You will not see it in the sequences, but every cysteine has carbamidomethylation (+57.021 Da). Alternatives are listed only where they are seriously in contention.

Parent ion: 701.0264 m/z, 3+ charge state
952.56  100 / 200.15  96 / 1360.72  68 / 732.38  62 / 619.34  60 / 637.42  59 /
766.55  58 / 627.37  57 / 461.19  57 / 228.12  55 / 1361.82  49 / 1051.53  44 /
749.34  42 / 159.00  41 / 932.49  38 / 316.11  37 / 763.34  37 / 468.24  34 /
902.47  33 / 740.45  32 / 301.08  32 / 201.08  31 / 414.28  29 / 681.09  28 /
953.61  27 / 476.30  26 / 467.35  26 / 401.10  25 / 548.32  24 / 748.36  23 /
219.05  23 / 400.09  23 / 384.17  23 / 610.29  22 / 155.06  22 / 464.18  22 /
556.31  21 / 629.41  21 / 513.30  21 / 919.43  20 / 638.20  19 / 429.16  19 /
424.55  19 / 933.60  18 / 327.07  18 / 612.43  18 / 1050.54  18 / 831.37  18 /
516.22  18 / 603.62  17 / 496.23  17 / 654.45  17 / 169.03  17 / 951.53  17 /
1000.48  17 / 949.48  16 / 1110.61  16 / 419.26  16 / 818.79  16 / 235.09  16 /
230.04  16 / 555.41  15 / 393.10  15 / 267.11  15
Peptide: YMNSGPVVAMVWEGLNVVK[Label:13C(6)15N(2)]
Match confidence: very high, 99%
Chemical formula: C89[13C]6H149N21[15N]2O26S2
Calculated mass: 2100.0628 Da
Mass error: -2.6 ppm
Explained intensity: 35%
Cleavages seen: 10 of 18
Precursor neutral mass: 2100.057 Da
Ion assignments:
155.06: y1
467.35: y4
637.42: y6
766.55: y7
952.56: y8
1051.53: y9
627.37: y11(2+)
496.23: b4
749.34: b7
919.43: b9
1050.54: b10
619.34: y6-H2O
748.36: y7-H2O
831.37: b8-NH3
267.11: a2
468.24: a4
159.00: imm(W)
953.61: y8 13C

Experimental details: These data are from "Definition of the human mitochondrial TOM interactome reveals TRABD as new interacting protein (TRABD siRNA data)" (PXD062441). The analysed material came from Homo sapiens. The sample: strain: HEK293 Flp-In T-REx; material: whole cell lysate; medium: SILAC DMEM high glucose with 10% dialyzed FBS; time: 72 h after siRNA transfection; silac mix: TRABD siRNA versus non-targeting siRNA. Digestion enzyme: trypsin. MS/MS on Orbitrap Ascend, fragmentation by HCD. Fragment masses are of low resolution, good to about 0.5 m/z.